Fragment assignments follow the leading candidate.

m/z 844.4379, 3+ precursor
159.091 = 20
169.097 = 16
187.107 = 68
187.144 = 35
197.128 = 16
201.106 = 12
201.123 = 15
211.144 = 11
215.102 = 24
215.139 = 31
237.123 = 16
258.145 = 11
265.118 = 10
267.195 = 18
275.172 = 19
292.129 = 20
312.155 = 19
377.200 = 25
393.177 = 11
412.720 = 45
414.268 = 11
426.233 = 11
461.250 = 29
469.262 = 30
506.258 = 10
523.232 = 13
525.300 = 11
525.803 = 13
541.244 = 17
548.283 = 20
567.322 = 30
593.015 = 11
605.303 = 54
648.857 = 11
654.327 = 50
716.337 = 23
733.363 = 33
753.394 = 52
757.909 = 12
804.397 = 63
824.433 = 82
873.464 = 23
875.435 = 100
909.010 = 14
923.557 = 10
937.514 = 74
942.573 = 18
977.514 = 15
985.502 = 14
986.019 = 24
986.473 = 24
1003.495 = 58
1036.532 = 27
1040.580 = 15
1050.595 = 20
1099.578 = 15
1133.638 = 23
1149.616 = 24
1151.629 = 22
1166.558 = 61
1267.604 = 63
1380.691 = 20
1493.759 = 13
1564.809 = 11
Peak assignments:
* 275.172 = y(2) +QK
* 461.250 = y(3) +W
* 548.283 = y(4) +S
* 605.303 = y(5) +G
* 733.363 = y(6) +Q
* 804.397 = y(7) +A
* 875.435 = y(8) +A
* 1003.495 = y(9) +Q
* 1166.558 = y(10) +Y
* 1267.604 = y(11) +T
* 1380.691 = y(12) +L
* 1564.809 = y(14) +AL
* 215.102 = b(2) +DV
* 312.155 = b(3) +P
* 258.145 = y(2)-NH3
* 716.337 = y(6)-NH3
* 986.473 = y(9)-NH3
* 187.107 = a(2)
* 197.128 = internal VP
* 237.123 = internal TY-CO
* 265.118 = internal TY
* 292.129 = internal YQ
* 393.177 = internal TYQ
* 506.258 = internal LTYQ
* 541.244 = internal PMGPSA
* 159.091 = Imm-W
First choice: DVPMGPSAIVALLTYQAAQGSWQK (99%)
Formula: C114H179N29O34S
Theoretical neutral mass: 2530.2890 Da
Precursor error: +1.1 ppm
Backbone bonds with an ion: 14 of 23
From protein: Epidermal stripes and patches, isoform A (Esp, Q9VC29)
Observed mass: 2530.292 Da
Residues the ladder does not order: D1-V2, M4-V10, A11-L12, Q23-K24
Apparently also in the isolation window: TLLDKC[Carbamidomethyl]PLVKTIIYIEDQLQK, 3+, precursor 844.48. Ions: b(2) 215.139, y(7) 873.464, y(8) 1036.532, b(9) 1040.580, y(9) 1149.616

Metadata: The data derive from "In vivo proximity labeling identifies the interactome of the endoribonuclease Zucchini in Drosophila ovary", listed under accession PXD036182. The sample comes from Drosophila melanogaster. Digestion: trypsin. Instrument and fragmentation method: Orbitrap Eclipse, HCD.